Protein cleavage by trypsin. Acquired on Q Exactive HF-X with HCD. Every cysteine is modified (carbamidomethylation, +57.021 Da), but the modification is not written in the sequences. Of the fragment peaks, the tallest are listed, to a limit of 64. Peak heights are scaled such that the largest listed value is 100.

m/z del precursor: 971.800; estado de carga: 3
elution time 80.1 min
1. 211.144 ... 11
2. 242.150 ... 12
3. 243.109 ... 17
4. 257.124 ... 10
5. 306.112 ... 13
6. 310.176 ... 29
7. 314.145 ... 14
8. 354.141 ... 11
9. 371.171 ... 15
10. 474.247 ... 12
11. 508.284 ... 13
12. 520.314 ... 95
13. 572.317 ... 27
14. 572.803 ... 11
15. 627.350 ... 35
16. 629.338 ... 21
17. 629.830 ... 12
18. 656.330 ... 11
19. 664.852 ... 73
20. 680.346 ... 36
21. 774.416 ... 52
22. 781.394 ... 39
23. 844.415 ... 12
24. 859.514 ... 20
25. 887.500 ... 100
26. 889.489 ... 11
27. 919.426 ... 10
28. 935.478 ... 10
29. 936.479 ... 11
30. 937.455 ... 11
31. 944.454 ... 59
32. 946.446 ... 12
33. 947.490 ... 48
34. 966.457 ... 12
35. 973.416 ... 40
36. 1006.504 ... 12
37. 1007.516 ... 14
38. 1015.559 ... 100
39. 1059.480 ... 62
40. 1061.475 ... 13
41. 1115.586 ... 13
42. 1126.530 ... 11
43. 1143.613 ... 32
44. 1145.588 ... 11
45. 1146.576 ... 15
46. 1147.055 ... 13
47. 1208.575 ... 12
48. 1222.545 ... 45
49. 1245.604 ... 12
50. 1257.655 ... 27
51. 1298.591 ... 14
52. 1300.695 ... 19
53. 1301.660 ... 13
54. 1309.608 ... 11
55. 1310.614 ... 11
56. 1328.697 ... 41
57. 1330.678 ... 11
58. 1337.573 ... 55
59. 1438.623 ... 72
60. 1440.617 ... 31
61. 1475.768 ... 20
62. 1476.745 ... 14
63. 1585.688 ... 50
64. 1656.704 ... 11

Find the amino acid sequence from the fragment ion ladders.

The precursor at m/z 971.800, charge 3+, has a neutral mass of 2912.378 Da.

From a start of water plus a proton (19.018), the y ions read from the C-terminal end:
y2 310.176: +291.158 = maybe K + Y; order not shown
y4 520.314: +210.138 = maybe L/I + P; order not shown
y5 680.346: +160.032 = C(+57.02)
y6 781.394: +101.048 = T
y7 944.454: +163.060 = Y
y8 1059.480: +115.026 = D
y9 1222.545: +163.065 = Y
y10 1337.573: +115.028 = D
y11 1438.623: +101.050 = T
y12 1585.688: +147.065 = F
Gap from the last y ion to MH+: 1327.70 = a stretch of undetermined residues

b ladder, starting at 1.007 for a proton, read from the N-terminus:
b 627.350: +626.343 = a stretch of undetermined residues
b 774.416: +147.066 = F
b 887.500: +113.084 = L/I
b 1015.559: +128.059 = Q
b 1143.613: +128.054 = Q
b 1257.655: +114.042 = N
b 1328.697: +71.042 = A
b 1475.768: +147.071 = F

Result: <626.343>FLQQNAFTDYDYTC<210.138><291.158>, incomplete where a mass is shown. Mass does not tell L from I, so L stands for either.

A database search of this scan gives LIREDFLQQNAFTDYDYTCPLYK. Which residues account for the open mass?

626.343: LIRED, 626.339 by calculation
210.138: PL, 210.137 by calculation
291.158: YK, 291.158 by calculation
Whole peptide: calculated 2912.369 Da, measured 2912.378.

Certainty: 99%
Fragment ions: y2 (310.176) | y4 (520.314) | y5 (680.346) | y6 (781.394) | y7 (944.454) | y8 (1059.480) | y9 (1222.545) | y10 (1337.573) | y11 (1438.623) | y12 (1585.688) | b5 (627.350) | b6 (774.416) | b7 (887.500) | b8 (1015.559) | b8²⁺ (508.284) | b9 (1143.613) | b9²⁺ (572.317) | b10 (1257.655) | b10²⁺ (629.338) | b11 (1328.697) | b11²⁺ (664.852) | b12 (1475.768) | y17-H2O²⁺ (1061.475) | a11 (1300.695) | int(PL) (211.144) | int(LQ) (242.150) | int(QN) (243.109) | int(QQ) (257.124) | int(QNA) (314.145) | int(QQN) (371.171)